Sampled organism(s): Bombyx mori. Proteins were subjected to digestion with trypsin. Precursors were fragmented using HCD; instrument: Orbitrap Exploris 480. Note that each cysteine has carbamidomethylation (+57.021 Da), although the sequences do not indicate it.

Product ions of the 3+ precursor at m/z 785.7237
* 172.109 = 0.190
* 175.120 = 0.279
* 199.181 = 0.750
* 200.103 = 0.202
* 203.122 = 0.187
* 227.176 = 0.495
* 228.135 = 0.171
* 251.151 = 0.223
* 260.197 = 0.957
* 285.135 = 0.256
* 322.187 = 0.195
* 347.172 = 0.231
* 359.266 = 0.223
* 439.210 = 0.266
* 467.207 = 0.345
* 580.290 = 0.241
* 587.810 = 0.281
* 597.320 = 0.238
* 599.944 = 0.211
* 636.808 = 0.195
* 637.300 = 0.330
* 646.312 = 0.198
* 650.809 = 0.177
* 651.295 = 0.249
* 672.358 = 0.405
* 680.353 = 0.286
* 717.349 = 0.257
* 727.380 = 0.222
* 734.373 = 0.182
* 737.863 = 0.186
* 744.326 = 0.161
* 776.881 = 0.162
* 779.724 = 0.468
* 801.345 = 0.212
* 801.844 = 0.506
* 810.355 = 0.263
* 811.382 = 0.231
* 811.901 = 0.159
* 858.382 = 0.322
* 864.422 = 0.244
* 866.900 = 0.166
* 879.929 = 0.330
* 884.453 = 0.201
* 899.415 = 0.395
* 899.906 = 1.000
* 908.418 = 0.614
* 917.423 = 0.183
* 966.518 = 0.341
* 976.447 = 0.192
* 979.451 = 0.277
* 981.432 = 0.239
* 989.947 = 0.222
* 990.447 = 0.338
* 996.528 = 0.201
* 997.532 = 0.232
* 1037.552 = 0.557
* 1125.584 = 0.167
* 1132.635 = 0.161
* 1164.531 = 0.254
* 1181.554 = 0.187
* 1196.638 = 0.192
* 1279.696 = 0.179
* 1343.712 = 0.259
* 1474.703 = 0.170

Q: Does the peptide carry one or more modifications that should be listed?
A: Yes, namely deamidation on N8.

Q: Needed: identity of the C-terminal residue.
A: Lysine, K.

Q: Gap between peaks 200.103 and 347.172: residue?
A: The match is phenylalanine (F): gap 147.069, residue mass 147.068.

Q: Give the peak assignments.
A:
260.197 → y2
359.266 → y3
966.518 → y8
1037.552 → y9
587.810 → y10 2+
680.353 → y13 2+
737.863 → y14 2+
879.929 → y16 2+
200.103 → b2
347.172 → b3
597.320 → b5
734.373 → b6
1181.554 → b11
810.355 → b15 2+
866.900 → b16 2+
917.423 → b17 2+
467.207 → b4-NH3
580.290 → b5-NH3
717.349 → b6-NH3
864.422 → b7-NH3
979.451 → b8-NH3
1164.531 → b11-NH3
650.809 → b12-H2O 2+
651.295 → b12-NH3 2+
744.326 → b14-NH3 2+
801.345 → b15-H2O 2+
801.844 → b15-NH3 2+
858.382 → b16-NH3 2+
908.418 → b17-H2O 2+
989.947 → b18-H2O 2+
990.447 → b18-NH3 2+
172.109 → a2
779.724 → parent-H2O 3+
251.151 → internal HL
285.135 → internal FH

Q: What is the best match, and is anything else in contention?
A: QAFHLHFN[Deamidated]GAGHADDLTYVLK
How sure: 0.98
Could also be: -

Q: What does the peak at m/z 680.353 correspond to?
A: m/z 680.353 is due to y13 2+, that is, the last 13 residues (GAGHADDLTYVLK), charge 2+.

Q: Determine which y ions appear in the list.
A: y2, y3, y8, y9, y10, y13, y14 and y16.